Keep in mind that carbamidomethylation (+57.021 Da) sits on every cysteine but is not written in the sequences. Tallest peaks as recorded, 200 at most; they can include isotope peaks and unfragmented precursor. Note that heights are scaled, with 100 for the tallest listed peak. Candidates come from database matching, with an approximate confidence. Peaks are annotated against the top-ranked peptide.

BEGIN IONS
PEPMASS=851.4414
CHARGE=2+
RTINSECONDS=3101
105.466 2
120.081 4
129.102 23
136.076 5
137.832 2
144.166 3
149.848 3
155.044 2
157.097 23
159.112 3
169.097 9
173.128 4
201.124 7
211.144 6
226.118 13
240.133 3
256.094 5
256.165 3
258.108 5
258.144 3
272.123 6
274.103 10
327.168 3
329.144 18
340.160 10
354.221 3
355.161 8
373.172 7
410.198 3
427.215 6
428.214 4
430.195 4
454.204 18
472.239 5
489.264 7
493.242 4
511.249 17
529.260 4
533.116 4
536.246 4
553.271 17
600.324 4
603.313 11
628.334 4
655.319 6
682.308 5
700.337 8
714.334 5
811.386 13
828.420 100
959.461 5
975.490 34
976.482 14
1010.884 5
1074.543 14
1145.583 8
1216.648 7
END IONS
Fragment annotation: 489.26 is y4 | 603.31 is y5 +N | 828.42 is y7 +PQ | 975.49 is y8 +F | 1074.54 is y9 +V | 157.10 is b2 +VG | 256.17 is b3 +V | 529.26 is b6 +GDT | 628.33 is b7 +V | 258.14 is y2-H2O | 472.24 is y4-NH3 | 714.33 is y6-NH3 | 811.39 is y7-NH3 | 410.20 is b5-H2O | 511.25 is b6-H2O | 129.10 is a2 | 173.13 is internal TV-CO | 201.12 is internal TV | 226.12 is internal PQ | 256.09 is internal GDT-H2O | 272.12 is internal VGD | 274.10 is internal GDT | 329.14 is internal GVGD | 340.16 is internal PQN | 373.17 is internal VGDT | 454.20 is internal PQNN | 553.27 is internal PQNNV | 120.08 is imm(F)
Rank 1: VGVGDTVVFPQNNVEK
Confidence: 0.99
PTMs: none
Formula: C75H120N20O25
Bond coverage: 8 of 15
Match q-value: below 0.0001
From protein: ATP-grasp domain-containing protein (HMPREF9195_02107, A0AA87TFT6)
Residues: 404-419
Measured neutral mass: 1700.868 Da

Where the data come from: Proteolytic enzyme: trypsin. Instrument = Q Exactive.